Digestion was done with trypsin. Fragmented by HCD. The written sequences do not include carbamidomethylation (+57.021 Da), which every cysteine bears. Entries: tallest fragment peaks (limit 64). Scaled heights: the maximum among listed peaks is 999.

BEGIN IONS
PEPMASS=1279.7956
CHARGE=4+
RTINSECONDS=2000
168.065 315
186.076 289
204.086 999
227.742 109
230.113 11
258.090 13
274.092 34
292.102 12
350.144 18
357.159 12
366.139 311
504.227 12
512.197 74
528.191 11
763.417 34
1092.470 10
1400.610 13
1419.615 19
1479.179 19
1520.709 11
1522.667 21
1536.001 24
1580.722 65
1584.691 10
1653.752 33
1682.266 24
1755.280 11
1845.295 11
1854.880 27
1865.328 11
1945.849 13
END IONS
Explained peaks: no assignments
Best match: no reliable match